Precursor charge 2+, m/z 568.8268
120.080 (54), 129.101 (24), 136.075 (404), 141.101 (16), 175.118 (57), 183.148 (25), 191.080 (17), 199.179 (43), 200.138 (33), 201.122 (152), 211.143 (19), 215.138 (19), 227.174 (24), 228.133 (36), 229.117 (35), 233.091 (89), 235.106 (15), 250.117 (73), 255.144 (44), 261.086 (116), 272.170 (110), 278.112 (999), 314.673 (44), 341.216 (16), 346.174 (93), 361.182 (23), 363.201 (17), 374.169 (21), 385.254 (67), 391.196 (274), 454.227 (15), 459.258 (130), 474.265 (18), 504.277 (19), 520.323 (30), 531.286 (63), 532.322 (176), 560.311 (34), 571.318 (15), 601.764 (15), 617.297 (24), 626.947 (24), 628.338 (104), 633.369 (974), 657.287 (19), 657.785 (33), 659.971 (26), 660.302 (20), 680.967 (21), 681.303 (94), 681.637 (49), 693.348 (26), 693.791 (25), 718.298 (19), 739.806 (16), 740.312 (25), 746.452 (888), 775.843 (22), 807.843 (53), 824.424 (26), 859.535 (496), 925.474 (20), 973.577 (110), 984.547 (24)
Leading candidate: YNIITFLPR
Reliability: 99%
Competing matches: none
Modified residues: none
Formula: C55H85N13O13
Precursor mass error: +0.1 ppm
Matched intensity: 80%
Bonds covered: 8 of 8
Protein: Phospholipid-transporting ATPase IA (ATP8A1, Q9Y2Q0)
Residues whose order the peaks leave open: none
Interpreted peaks:
120.080 54 imm. F
129.101 24 ?
136.075 404 imm. Y
141.101 16 ?
175.118 57 y1
183.148 25 internal LP-28
191.080 17 ?
199.179 43 internal II-28
200.138 33 internal NI-28
201.122 152 ?
211.143 19 internal LP
215.138 19 internal IT
227.174 24 internal II
228.133 36 internal NI
229.117 35 ?
233.091 89 ?
235.106 15 ?
250.117 73 a2
255.144 44 y2-17
261.086 116 b2-17
272.170 110 y2
278.112 999 b2
314.673 44 ?
341.216 16 internal NII
346.174 93 ?
361.182 23 ?
363.201 17 a3
374.169 21 b3-17
385.254 67 y3
391.196 274 b3
454.227 15 ?
459.258 130 internal TFLP
474.265 18 ?
504.277 19 b4
520.323 30 ?
531.286 63 ?
532.322 176 y4
560.311 34 precursor-17(2+)
571.318 15 ?
601.764 15 ?
617.297 24 ?
626.947 24 ?
628.338 104 ?
633.369 974 y5
657.287 19 ?
657.785 33 ?
659.971 26 ?
660.302 20 ?
680.967 21 ?
681.303 94 ?
681.637 49 ?
693.348 26 ?
693.791 25 ?
718.298 19 ?
739.806 16 ?
740.312 25 ?
746.452 888 y6
775.843 22 ?
807.843 53 ?
824.424 26 ?
859.535 496 y7
925.474 20 ?
973.577 110 y8
984.547 24 ?

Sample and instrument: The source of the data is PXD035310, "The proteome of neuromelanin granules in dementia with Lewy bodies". The sample analysed here came from Homo sapiens. Exploratory study of the proteome of neuromelanin granules and the surrounding substantia nigra tissue, isolated by laser microdissection from post-mortem brains of dementia with Lewy bodies cases and healthy controls. Global label-free data-dependent proteomics was validated by targeted parallel reaction monitoring. Proteins were subjected to digestion with trypsin. The spectra come from Orbitrap Fusion Lumos, and fragmentation was by HCD.